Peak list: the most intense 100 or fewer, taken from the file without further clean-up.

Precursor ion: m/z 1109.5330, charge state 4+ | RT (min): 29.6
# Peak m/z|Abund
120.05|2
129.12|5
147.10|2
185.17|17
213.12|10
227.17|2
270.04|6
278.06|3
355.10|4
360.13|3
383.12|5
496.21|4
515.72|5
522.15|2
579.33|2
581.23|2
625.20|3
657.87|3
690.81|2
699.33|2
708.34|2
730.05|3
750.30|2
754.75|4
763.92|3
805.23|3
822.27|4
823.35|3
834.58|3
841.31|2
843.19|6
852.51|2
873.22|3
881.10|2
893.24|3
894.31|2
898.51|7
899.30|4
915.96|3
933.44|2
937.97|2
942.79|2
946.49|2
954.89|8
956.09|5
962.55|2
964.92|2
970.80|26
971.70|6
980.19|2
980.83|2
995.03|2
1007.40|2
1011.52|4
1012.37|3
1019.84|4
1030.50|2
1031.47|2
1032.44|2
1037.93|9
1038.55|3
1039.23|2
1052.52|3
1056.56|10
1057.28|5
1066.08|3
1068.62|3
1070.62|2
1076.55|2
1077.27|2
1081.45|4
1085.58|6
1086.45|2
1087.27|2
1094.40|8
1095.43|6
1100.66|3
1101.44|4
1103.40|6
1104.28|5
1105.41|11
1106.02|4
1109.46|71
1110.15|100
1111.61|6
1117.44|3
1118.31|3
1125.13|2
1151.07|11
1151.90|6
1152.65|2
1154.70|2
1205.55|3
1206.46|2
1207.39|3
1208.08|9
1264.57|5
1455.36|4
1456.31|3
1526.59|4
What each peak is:
y1: 147.10
y2: 278.06
y4: 522.15
y6++: 383.12
y7: 822.27
y8: 893.24
y9: 1030.50
y9++: 515.72
y10: 1101.44
y16++: 915.96
y18++: 1037.93
y19++: 1094.40
y20++: 1151.07
y21++: 1208.08
y22++: 1264.57
y23+++: 881.10
y26++: 1455.36
y26+++: 970.80
b2: 213.12
b3: 360.13
b14: 1526.59
b14++: 763.92
b16++: 841.31
b17++: 898.51
b19++: 1011.52
y1-H2O: 129.12
a2: 185.17
precursor-H2O++++: 1105.41
imm. F: 120.05
y8 iso1: 894.31
Peptide: IVFTGEGDHEPESQPGDIIILLDEKEHSTFAHAGQDLMMK
Match confidence: 0.99
Mods: none | Error: -2.7 ppm | Explained intensity: 31% | Stretches of unproven order: I1-V2, T4-Q14, P15-G16, D23-E24, K25-F30, Q35-D36, L37-M38

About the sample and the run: The study's record names Drosophila melanogaster and Homo sapiens. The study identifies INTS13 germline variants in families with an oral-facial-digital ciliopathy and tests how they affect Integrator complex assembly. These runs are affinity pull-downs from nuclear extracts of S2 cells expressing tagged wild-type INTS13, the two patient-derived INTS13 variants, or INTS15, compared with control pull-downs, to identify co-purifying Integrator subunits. Experimental condition: strain: S2. The protease used was trypsin. Tandem mass spectra were obtained on Orbitrap Fusion. Fragment m/z values are accurate only to about 0.5.